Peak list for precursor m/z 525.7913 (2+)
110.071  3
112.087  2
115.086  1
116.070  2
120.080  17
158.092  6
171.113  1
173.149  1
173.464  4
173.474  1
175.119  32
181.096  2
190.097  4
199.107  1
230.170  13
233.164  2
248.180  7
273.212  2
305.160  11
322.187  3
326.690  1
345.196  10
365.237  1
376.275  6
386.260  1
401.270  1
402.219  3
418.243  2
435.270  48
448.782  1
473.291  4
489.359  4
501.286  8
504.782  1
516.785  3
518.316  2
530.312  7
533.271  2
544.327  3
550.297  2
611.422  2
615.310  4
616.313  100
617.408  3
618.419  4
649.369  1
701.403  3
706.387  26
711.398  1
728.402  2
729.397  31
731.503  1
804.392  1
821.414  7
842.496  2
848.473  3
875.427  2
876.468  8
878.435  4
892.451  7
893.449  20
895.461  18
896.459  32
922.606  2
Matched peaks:
* 175.119 = y1
* 322.187 = y2
* 435.270 = y3
* 550.297 = y4
* 649.369 = y5
* 706.387 = y6
* 345.196 = b1
* 402.219 = b2
* 501.286 = b3
* 616.313 = b4
* 729.397 = b5
* 876.468 = b6
* 158.092 = y1-NH3
* 305.160 = y2-NH3
* 418.243 = y3-NH3
* 533.271 = y4-NH3
* 473.291 = a3
* 701.403 = a5
* 848.473 = a6
* 516.785 = prec-H2O^2+
* 112.087 = R-NH3 immonium
* 120.080 = F immonium
* 230.170 = intact tag
Match: (tmt)-N(deam)GVDIFR
Confidence in the match: 99%
Other contenders: none close
Formula: C44[13C]4H76N11[15N]O14
Matched intensity: 66%
Bond coverage: 6 of 6
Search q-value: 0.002
Species: Chaetomium thermophilum
Observed mass: 1049.568 Da
Residues the ladder does not order: none

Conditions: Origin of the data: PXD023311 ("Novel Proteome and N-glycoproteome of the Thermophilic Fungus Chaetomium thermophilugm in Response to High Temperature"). The biological source of the sample is Thermochaetoides thermophila. The sample: strain: CGMCC 3.17990; material: mycelium; medium: CCM medium; time: 3 days growth; temperature: 30, 50 and 55 °C mixed in one TMT set; fraction: 13. Cleavage enzyme: trypsin. Spectra were recorded on Q Exactive Plus using HCD fragmentation.